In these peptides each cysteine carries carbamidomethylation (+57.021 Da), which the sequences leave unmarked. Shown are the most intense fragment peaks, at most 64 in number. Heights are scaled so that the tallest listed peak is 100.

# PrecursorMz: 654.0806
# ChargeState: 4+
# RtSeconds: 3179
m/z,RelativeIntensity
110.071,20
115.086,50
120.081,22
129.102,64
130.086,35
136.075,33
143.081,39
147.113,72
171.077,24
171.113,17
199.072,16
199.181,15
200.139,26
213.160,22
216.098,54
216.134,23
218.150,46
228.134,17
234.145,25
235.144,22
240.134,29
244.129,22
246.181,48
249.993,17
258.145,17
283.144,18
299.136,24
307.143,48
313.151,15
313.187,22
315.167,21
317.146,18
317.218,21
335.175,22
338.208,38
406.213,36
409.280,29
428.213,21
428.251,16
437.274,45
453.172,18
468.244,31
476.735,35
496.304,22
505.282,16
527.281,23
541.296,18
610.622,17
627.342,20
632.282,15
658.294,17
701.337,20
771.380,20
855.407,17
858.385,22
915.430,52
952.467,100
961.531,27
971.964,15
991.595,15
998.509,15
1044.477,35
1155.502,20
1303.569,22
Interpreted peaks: 110.07 [immonium H]; 115.09 [a2]; 129.10 [y1-H2O]; 130.09 [y1-NH3]; 143.08 [b2]; 147.11 [y1]; 216.13 [a3]; 244.13 [b3]; 299.14 [int(TSQ-H2O)]; 307.14 [y2]; 313.15 [b4-H2O]; 313.19 [int(PSK)]; 315.17 [int(SQV)]; 317.15 [int(TSQ)]; 406.21 [y3]; 428.21 [int(PSKD)]; 428.25 [int(SQVL)]; 505.28 [y4]; 527.28 [int(PSKDV)]; 610.62 [y16³⁺]; 771.38 [y6]; 858.39 [y15-NH3²⁺]; 915.43 [y16²⁺]; 971.96 [y17²⁺]; 1044.48 [y9]; 1155.50 [y10-NH3]; 1303.57 [y11]
Candidate: AATSQVLLPSKDVMQGTDEHVVCK
Est. probability: 90%
Also possible: none found
PTMs: only the fixed ones
Formula: C110H185N31O38S2
Mass error: -0.2 ppm
Protein: Immunoglobulin heavy constant mu (IGHM, P01871)
Neutral mass: 2612.293 Da

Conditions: organism=Homo sapiens. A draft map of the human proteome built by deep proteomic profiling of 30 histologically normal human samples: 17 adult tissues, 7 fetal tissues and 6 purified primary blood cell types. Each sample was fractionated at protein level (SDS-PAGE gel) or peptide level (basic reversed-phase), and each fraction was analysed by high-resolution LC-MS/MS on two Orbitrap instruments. Recorded for this sample: clinical group: histologically normal; time: adult; material: gallbladder; extract: basic reversed-phase peptide fractionation; method: basic reversed-phase fractionation, LTQ Orbitrap Elite; fraction: 07. Fragmentation technique: HCD.